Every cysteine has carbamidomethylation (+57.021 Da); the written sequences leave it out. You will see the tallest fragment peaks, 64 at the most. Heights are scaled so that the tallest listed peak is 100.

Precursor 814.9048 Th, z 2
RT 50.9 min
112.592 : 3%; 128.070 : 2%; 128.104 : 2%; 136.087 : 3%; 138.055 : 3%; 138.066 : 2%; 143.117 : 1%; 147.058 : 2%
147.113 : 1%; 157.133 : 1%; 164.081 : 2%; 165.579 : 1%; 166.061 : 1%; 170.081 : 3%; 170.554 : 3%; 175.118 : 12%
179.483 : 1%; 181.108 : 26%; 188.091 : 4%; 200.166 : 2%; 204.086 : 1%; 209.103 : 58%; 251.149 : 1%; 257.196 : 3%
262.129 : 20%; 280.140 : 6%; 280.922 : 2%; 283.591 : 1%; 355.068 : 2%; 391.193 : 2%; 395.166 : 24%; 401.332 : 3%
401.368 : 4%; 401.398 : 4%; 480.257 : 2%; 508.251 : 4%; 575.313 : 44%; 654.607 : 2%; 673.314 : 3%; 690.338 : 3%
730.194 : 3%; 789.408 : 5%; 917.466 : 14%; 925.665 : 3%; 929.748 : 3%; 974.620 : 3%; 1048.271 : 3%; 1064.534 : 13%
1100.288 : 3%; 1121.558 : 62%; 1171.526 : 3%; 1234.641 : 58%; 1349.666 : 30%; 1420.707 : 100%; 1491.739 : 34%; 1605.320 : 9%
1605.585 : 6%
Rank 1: HAADLGFQVDALSER
Est. probability: 99%
Modified residues: none; Calculated monoisotopic mass: 1627.7954 Da; Precursor mass error: -0.2 ppm; Order not fixed by the main ion series: A11-L12, S13-E14
Interpreted peaks:
112.592 : 3% [?]; 128.070 : 2% [?]; 128.104 : 2% [?]; 136.087 : 3% [?]; 138.055 : 3% [?]; 138.066 : 2% [?]; 143.117 : 1% [?]; 147.058 : 2% [?]
147.113 : 1% [?]; 157.133 : 1% [?]; 164.081 : 2% [?]; 165.579 : 1% [?]; 166.061 : 1% [?]; 170.081 : 3% [?]; 170.554 : 3% [?]; 175.118 : 12% [y1]
179.483 : 1% [?]; 181.108 : 26% [a2]; 188.091 : 4% [?]; 200.166 : 2% [?]; 204.086 : 1% [?]; 209.103 : 58% [b2]; 251.149 : 1% [?]; 257.196 : 3% [?]
262.129 : 20% [b3-H2O]; 280.140 : 6% [b3]; 280.922 : 2% [?]; 283.591 : 1% [?]; 355.068 : 2% [?]; 391.193 : 2% [y3]; 395.166 : 24% [b4]; 401.332 : 3% [?]
401.368 : 4% [?]; 401.398 : 4% [?]; 480.257 : 2% [a5]; 508.251 : 4% [b5]; 575.313 : 44% [y5]; 654.607 : 2% [?]; 673.314 : 3% [y6-NH3]; 690.338 : 3% [y6]
730.194 : 3% [?]; 789.408 : 5% [y7]; 917.466 : 14% [y8]; 925.665 : 3% [?]; 929.748 : 3% [?]; 974.620 : 3% [?]; 1048.271 : 3% [?]; 1064.534 : 13% [y9]
1100.288 : 3% [?]; 1121.558 : 62% [y10]; 1171.526 : 3% [?]; 1234.641 : 58% [y11]; 1349.666 : 30% [y12]; 1420.707 : 100% [y13]; 1491.739 : 34% [y14]; 1605.320 : 9% [?]
1605.585 : 6% [?]

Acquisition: The origin of the sample is Schistosoma mansoni. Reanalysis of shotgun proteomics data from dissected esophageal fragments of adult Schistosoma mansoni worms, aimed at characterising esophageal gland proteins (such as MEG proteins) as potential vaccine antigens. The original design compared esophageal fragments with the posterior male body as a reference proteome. Sample conditions: material: esophageal fragment of adult worm; time: adult, 45 days after mouse infection. The proteins were cleaved with trypsin. Which instrument? Q Exactive HF.